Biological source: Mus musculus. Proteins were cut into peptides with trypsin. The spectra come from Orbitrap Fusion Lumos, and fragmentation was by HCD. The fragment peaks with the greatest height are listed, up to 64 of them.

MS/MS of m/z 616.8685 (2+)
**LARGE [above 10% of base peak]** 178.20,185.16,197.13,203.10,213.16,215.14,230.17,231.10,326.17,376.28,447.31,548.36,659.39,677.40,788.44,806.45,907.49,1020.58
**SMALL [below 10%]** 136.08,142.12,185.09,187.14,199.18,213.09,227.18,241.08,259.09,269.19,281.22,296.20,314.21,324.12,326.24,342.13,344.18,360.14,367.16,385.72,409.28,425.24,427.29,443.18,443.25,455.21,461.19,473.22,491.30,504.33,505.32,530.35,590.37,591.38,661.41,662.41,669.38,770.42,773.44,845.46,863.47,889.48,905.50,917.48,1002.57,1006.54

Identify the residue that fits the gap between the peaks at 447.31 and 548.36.
A gap of 101.05 fits threonine (T), residue mass 101.05.

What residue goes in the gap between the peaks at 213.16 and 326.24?
The interval measures 113.08 and matches leucine or isoleucine (L/I), residue mass 113.08.

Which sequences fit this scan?
LVITEETAK(tmt) (firm)

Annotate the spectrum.
185.16 -> a2, 187.14 -> int. IT-CO, 197.13 -> int. IT-H2O, 203.10 -> int. TE-CO, 213.09 -> int. TE-H2O, 213.16 -> b2, 215.14 -> int. IT, 230.17 -> whole tag, 231.10 -> int. TE, 241.08 -> int. EE-H2O, 259.09 -> int. EE, 296.20 -> int. VIT-H2O, 314.21 -> int. VIT, 326.17 -> int. ITE-H2O, 326.24 -> b3, 342.13 -> int. TEE-H2O, 344.18 -> int. ITE, 360.14 -> int. TEE, 376.28 -> y1, 409.28 -> b4-H2O, 427.29 -> b4, 443.25 -> int. VITE, 447.31 -> y2, 461.19 -> int. TEET, 473.22 -> int. ITEE, 530.35 -> y3-H2O, 548.36 -> y3, 659.39 -> y4-H2O, 677.40 -> y4, 788.44 -> y5-H2O, 806.45 -> y5, 889.48 -> y6-H2O, 907.49 -> y6, 1002.57 -> y7-H2O, 1020.58 -> y7